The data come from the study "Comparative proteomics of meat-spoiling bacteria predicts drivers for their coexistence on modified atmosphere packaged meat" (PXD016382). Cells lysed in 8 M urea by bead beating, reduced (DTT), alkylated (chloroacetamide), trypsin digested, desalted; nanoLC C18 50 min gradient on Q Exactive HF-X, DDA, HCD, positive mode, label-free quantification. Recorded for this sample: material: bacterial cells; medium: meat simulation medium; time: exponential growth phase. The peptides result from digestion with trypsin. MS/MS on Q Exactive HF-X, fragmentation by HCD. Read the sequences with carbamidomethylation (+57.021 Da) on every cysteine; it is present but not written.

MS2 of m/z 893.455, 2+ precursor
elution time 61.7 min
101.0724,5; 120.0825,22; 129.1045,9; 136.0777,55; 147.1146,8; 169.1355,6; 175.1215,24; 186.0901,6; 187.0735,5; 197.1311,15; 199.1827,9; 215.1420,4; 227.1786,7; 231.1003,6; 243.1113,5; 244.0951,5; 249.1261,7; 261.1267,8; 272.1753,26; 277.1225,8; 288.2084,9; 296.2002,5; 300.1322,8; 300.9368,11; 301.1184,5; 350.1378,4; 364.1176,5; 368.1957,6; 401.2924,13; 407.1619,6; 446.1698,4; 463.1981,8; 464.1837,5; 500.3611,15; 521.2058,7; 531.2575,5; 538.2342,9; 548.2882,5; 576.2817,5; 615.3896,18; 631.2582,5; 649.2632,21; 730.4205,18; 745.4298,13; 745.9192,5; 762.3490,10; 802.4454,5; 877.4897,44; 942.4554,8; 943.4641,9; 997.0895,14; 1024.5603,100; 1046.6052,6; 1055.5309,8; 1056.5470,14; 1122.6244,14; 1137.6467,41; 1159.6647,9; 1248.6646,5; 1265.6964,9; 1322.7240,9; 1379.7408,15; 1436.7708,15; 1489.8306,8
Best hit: ADYGGGQIFFDDVLIR (confident)
Mods: none
Bond coverage: 14 of 15
Protein's organism: Brochothrix thermosphacta
Observed mass: 1784.895 Da
Fragment annotation: 101.0724 [Q immonium] | 120.0825 [F immonium] | 136.0777 [Y immonium] | 175.1215 [y1] | 186.0901 [int GQ] | 187.0735 [b2] | 199.1827 [int LI-CO] | 227.1786 [int LI] | 243.1113 [int GGQ] | 288.2084 [y2] | 300.1322 [int GGGQ] | 350.1378 [b3] | 401.2924 [y3] | 407.1619 [b4] | 446.1698 [b5-H2O] | 464.1837 [b5] | 500.3611 [y4] | 521.2058 [b6] | 615.3896 [y5] | 631.2582 [b7-H2O] | 649.2632 [b7] | 730.4205 [y6] | 762.3490 [b8] | 877.4897 [y7] | 1024.5603 [y8] | 1137.6467 [y9] | 1248.6646 [y10-NH3] | 1265.6964 [y10] | 1322.7240 [y11] | 1379.7408 [y12] | 1436.7708 [y13]